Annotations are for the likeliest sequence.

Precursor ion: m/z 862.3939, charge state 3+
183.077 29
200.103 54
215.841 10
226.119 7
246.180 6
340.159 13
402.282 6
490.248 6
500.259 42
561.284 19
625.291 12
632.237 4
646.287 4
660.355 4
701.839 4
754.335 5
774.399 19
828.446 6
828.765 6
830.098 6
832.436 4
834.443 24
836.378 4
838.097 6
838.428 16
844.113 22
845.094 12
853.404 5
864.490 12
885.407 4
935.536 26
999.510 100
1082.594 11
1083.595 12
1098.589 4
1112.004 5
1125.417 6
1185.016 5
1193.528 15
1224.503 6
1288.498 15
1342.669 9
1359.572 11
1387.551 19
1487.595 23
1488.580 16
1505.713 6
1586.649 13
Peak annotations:
b2-NH3+	183.08
b2+	200.10
PQ internal	226.12
y2+	246.18
PQN internal	340.16
y4+	490.25
y9++	500.26
y5+	561.28
PQNVAD internal	625.29
y6+	660.36
y7+	774.40
y9+	999.51
y10+	1098.59
y19++	1112.00
y20-NH3++	1185.02
y20++	1193.53
y12+	1342.67
b12+	1487.60
y13+	1505.71
b13+	1586.65
Leading candidate: AQYSMQFSHYDEVPQNVADEVK
Match confidence: confident
Mods: none | Calculated mass: 2584.1540 Da | Cleavages seen: 11 of 21 | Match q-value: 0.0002

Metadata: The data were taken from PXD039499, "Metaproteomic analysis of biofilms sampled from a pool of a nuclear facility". Conditions of this sample: organism: biofilm bacterial community (Sphingomonas, Caulobacter, Acidovorax); material: biofilm scraped from pool wall; setting: storage pool for radioactive materials in a nuclear facility. Enzyme used for proteolysis: trypsin. Source instrument: Q Exactive HF.